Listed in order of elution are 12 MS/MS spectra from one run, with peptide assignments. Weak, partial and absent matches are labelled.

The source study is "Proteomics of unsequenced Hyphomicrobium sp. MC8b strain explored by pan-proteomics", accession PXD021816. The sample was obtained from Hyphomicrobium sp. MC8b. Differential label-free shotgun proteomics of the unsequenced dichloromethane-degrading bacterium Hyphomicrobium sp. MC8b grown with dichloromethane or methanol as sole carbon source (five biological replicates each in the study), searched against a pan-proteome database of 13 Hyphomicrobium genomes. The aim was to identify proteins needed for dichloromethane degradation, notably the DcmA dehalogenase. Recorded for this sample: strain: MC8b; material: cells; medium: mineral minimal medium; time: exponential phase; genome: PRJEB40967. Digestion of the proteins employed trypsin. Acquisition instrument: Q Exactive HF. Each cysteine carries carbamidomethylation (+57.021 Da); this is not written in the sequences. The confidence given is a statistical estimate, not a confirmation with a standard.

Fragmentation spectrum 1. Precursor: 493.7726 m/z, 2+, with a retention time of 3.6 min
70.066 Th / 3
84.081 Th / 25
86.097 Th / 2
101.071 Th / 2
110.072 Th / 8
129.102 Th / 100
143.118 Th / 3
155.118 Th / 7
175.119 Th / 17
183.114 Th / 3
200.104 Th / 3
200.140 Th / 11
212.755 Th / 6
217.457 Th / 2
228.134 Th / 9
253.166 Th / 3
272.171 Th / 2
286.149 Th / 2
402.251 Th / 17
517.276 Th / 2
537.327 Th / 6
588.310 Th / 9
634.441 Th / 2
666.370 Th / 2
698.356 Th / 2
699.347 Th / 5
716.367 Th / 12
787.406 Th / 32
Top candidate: AKAQADVQR
Conf.: 98%
Could also be: nothing close
Order not fixed by the main ion series: A1-K2, V7-Q8
Peaks accounted for:
84.081 immonium K-17
101.071 immonium Q
175.119 y1
183.114 b2-17
200.140 b2
253.166 b3-18
286.149 y2-17
402.251 y3
517.276 y4
588.310 y5
666.370 b7-18
698.356 y6-18
699.347 y6-17
716.367 y6
787.406 y7

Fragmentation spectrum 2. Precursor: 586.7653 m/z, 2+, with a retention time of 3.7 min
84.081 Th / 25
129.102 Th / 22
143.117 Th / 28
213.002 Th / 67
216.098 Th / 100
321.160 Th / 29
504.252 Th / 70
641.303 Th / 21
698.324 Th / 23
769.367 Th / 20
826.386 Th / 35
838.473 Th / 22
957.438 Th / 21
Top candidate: TNMGAGHGGASGR
Conf.: 99%
Could also be: nothing close
Order not fixed by the main ion series: T1-N2, G8-R13
Peaks accounted for:
216.098 b2
321.160 y7^2
504.252 y6
641.303 y7
698.324 y8
769.367 y9
826.386 y10
957.438 y11

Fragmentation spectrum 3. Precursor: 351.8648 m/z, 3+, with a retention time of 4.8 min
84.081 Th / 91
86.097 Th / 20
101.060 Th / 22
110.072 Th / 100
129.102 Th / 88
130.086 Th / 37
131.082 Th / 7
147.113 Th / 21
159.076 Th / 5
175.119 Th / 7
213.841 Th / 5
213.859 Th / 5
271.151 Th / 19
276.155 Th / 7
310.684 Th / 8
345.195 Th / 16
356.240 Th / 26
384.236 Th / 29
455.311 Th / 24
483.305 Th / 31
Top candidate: RNLVHSAEK
Conf.: 95%
Could also be: nothing close
Order not fixed by the main ion series: R1-N2, S6-A7
Peaks accounted for:
84.081 immonium K-17
86.097 immonium L/I
110.072 immonium H
129.102 y1-18
130.086 y1-17
131.082 internal SA-28
147.113 y1
159.076 internal SA
271.151 b2
276.155 y2
310.684 b5^2
345.195 b6-18^2
356.240 a3
384.236 b3
455.311 a4
483.305 b4

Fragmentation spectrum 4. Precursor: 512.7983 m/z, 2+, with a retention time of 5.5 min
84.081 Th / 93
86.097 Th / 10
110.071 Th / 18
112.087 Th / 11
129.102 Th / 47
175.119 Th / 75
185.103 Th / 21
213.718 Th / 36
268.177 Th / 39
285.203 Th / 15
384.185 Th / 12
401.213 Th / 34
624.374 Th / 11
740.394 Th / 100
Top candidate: KRPIEPER
Conf.: 75%
Could also be: nothing close
Peaks accounted for:
84.081 immonium K-17
86.097 immonium L/I
112.087 immonium R-17
175.119 y1
268.177 b2-17
285.203 b2
384.185 y3-17
401.213 y3
624.374 b5
740.394 y6

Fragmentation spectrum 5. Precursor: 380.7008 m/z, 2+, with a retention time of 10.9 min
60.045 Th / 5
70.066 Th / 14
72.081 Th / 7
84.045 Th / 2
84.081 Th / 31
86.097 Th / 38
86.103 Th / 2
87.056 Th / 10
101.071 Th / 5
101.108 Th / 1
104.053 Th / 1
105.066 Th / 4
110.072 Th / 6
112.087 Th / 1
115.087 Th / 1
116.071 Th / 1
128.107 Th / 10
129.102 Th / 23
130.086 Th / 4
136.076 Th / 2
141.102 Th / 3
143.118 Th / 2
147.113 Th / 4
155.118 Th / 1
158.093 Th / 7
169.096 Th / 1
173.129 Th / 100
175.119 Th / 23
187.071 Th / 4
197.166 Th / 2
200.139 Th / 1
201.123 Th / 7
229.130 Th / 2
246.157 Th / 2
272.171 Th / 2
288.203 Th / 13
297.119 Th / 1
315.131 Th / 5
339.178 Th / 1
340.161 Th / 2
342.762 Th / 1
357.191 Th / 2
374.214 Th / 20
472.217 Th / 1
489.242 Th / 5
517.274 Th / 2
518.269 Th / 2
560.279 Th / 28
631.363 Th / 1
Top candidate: SIADQAR
Conf.: 90%
Could also be: nothing close
Order not fixed by the main ion series: S1-I2
Peaks accounted for:
60.045 a1
84.045 immonium Q-17
86.097 immonium L/I
101.071 immonium Q
112.087 immonium R-17
158.093 y1-17
173.129 a2
175.119 y1
187.071 internal AD
201.123 b2
229.130 y2-17
246.157 y2
315.131 internal ADQ
357.191 y3-17
374.214 y3
472.217 y4-17
489.242 y4
560.279 y5

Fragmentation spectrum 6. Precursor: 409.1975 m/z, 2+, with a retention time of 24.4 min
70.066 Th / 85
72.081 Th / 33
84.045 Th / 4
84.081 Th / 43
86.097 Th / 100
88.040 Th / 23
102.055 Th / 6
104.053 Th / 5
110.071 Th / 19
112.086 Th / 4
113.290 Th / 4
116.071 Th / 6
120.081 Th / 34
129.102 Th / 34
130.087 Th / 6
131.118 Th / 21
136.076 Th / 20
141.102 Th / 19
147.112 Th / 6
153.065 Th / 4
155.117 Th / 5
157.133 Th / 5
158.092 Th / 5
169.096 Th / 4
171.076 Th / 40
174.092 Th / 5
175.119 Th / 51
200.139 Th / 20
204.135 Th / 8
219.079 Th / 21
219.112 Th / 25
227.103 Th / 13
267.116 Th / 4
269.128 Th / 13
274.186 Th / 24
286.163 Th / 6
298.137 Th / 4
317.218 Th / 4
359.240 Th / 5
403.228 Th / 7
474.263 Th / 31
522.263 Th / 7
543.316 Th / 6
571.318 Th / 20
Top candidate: DMPAEVR
Conf.: 85%
Could also be: nothing close
Order not fixed by the main ion series: D1-M2
Peaks accounted for:
70.066 immonium P
72.081 immonium V
84.045 immonium E-18
88.040 a1
102.055 immonium E
104.053 immonium M
112.086 immonium R-17
158.092 y1-17
175.119 y1
219.079 a2
274.186 y2
286.163 y5^2
298.137 internal PAE
403.228 y3
474.263 y4
571.318 y5

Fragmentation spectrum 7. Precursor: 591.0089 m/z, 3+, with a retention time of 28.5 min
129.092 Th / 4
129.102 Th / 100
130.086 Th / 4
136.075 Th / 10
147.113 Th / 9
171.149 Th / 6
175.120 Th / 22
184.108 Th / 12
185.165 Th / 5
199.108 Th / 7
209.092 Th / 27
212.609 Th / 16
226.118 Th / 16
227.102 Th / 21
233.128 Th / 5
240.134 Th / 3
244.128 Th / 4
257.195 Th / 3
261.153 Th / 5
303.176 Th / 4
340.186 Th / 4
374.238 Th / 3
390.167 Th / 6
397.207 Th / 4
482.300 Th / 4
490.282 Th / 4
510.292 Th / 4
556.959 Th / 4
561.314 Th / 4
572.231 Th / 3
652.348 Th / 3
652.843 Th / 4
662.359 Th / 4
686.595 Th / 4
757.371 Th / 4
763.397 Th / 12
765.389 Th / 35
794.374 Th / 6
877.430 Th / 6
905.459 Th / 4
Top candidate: KKPELGIKNPYELNK
Conf.: 90%
Could also be: nothing close
Order not fixed by the main ion series: P3-K8, P10-E12
Peaks accounted for:
129.102 b2^2
130.086 y1-17
136.075 immonium Y
147.113 y1
244.128 y2-17
257.195 b2
261.153 y2
340.186 internal PEL
374.238 y3
390.167 internal PYE
397.207 internal PELG
510.292 internal PELGI
763.397 y6
877.430 y7

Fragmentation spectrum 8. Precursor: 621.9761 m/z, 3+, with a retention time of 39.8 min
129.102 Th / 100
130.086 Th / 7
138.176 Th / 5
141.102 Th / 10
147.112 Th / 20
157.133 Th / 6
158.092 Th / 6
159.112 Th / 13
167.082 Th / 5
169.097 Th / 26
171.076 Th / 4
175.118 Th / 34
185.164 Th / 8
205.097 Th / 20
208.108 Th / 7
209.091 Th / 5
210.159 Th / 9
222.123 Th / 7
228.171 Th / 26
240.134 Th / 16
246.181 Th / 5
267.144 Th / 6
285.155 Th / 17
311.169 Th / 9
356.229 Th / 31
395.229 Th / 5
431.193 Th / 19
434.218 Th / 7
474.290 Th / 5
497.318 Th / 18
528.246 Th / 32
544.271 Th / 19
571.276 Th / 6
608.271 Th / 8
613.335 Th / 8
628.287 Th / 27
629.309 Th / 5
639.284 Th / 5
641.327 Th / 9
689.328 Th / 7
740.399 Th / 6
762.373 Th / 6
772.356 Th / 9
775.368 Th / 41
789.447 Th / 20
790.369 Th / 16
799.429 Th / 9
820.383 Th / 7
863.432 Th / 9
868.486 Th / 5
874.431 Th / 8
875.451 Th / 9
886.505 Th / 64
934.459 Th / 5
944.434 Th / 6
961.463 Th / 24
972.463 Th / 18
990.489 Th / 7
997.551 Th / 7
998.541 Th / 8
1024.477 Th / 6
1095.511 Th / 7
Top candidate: TDRTGTGTLSVFGHQMR
Conf.: 99%
Could also be: nothing close
Order not fixed by the main ion series: T1-G7, Q15-M16
Peaks accounted for:
158.092 y1-17
175.118 y1
434.218 y3
571.276 y4
628.287 y5
689.328 b7
762.373 a8
772.356 b8-18
775.368 y6
790.369 b8
874.431 y7
944.434 y8-17
961.463 y8
972.463 b10-18
990.489 b10

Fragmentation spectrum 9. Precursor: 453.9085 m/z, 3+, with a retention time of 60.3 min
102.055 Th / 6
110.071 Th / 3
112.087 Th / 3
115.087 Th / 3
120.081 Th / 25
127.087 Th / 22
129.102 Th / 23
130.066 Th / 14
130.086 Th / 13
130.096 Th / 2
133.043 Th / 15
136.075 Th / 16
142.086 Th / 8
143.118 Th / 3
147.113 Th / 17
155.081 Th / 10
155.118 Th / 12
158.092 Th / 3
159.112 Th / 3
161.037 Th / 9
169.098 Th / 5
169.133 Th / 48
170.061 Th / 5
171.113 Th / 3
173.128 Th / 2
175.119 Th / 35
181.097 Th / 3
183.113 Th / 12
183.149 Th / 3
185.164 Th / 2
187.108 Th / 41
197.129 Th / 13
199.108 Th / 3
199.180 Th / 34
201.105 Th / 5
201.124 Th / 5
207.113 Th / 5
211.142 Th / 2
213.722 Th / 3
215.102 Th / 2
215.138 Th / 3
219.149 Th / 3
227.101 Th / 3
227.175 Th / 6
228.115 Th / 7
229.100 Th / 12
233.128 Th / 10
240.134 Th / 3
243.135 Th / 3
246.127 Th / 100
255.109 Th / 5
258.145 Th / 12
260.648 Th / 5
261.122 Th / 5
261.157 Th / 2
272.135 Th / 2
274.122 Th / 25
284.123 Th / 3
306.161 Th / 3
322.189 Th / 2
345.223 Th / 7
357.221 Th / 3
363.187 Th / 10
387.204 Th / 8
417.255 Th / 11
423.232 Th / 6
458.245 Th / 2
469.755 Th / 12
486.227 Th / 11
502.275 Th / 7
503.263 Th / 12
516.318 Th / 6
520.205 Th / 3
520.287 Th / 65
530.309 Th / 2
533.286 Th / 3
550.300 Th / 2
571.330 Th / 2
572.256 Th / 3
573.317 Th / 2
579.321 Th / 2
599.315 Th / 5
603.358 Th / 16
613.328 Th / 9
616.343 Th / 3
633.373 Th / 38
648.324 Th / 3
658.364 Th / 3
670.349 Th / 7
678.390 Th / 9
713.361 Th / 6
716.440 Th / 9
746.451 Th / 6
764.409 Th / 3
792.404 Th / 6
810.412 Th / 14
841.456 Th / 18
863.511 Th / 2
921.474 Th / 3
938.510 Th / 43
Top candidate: unknown

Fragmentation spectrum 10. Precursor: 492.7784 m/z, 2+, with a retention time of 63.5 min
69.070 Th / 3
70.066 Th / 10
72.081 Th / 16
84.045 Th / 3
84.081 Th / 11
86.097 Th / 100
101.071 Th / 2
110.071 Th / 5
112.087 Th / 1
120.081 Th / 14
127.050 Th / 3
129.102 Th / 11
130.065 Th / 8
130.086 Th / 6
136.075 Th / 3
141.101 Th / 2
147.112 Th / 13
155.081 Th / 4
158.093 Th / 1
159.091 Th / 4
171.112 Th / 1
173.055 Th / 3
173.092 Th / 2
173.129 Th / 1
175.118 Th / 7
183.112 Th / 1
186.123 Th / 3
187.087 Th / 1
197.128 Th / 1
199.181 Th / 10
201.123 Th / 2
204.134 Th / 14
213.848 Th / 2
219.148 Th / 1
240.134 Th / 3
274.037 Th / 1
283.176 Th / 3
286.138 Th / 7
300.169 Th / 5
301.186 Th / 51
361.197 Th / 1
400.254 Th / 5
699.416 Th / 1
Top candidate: GDILWVPGK
Conf.: 90%
Could also be: nothing close
Order not fixed by the main ion series: G1-D2, L4-W5
Peaks accounted for:
70.066 immonium P
72.081 immonium V
84.081 immonium K-17
86.097 immonium L/I
129.102 y1-18
130.086 y1-17
147.112 y1
155.081 internal PG
159.091 immonium W
173.055 b2
186.123 y2-18
197.128 internal VP
204.134 y2
283.176 y3-18
286.138 b3
300.169 internal LW
301.186 y3
400.254 y4
699.416 y6

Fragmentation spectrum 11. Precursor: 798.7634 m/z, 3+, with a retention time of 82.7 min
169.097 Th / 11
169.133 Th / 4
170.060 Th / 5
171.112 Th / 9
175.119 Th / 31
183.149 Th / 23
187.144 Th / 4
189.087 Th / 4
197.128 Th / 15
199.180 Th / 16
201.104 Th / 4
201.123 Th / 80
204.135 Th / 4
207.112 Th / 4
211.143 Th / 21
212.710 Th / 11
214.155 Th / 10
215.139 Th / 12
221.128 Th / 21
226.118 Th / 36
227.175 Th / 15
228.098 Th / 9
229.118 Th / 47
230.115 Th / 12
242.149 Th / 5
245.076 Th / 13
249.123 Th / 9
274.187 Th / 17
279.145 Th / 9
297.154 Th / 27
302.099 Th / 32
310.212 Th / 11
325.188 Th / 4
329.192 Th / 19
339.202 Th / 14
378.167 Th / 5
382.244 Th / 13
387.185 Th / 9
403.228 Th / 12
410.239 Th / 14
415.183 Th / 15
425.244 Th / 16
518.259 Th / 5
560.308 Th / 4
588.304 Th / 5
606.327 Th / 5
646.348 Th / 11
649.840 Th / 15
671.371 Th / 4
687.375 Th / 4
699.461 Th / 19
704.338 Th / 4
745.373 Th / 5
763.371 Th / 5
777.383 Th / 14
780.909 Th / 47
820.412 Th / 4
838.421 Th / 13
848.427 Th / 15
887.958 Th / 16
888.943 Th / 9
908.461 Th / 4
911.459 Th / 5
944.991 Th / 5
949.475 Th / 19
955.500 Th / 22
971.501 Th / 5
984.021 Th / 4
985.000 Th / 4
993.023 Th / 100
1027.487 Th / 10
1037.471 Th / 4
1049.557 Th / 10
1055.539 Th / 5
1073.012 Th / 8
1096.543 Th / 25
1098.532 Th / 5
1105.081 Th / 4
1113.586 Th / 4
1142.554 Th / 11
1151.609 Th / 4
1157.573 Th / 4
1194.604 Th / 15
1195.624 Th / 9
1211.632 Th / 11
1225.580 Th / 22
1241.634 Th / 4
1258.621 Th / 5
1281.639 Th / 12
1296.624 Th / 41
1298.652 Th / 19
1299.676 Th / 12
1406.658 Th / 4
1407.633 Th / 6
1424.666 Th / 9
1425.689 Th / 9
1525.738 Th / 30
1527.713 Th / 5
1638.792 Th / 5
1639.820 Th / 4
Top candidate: APNIPILDYVSPSVWAWRPGR
Conf.: 90%
Could also be: nothing close
Order not fixed by the main ion series: A1-P2, N3-L7, Y9-V10, P12-A16, W17-R18, P19-G20
Peaks accounted for:
169.097 b2
175.119 y1
329.192 y3
606.327 y10^2
649.840 y11^2
671.371 y5
780.909 y13^2
838.421 y14^2
911.459 y7-17
1105.081 y19-17^2
1113.586 y19^2
1194.604 y10-17
1211.632 y10
1281.639 y11-17
1298.652 y11

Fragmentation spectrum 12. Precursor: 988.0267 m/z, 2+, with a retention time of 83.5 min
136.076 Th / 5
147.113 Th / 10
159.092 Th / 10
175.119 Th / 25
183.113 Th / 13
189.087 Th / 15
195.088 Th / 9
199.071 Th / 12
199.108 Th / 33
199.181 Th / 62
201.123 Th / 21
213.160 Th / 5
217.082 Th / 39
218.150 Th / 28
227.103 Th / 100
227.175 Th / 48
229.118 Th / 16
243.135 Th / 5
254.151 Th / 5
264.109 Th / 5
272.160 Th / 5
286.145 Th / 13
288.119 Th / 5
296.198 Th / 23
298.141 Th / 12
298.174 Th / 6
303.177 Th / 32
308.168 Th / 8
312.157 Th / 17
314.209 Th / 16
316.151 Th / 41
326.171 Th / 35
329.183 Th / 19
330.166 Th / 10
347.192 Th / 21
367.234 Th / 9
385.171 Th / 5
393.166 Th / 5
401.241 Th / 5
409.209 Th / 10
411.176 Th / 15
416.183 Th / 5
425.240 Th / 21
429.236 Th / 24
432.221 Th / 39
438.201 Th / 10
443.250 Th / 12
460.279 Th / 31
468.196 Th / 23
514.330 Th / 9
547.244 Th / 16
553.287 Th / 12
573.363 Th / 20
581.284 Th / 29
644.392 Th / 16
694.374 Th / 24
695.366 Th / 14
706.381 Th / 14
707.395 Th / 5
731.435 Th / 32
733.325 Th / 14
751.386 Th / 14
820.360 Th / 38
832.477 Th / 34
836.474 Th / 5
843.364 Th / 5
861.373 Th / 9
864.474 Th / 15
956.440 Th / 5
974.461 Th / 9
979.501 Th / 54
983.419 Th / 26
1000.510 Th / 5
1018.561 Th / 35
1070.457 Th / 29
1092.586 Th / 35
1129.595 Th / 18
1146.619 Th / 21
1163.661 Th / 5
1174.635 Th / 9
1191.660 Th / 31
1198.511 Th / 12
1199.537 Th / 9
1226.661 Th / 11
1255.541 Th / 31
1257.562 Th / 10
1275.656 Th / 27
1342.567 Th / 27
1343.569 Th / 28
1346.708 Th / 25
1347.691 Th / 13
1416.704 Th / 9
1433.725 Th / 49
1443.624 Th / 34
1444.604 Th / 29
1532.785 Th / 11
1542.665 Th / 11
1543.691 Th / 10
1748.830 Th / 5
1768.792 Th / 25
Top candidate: unidentified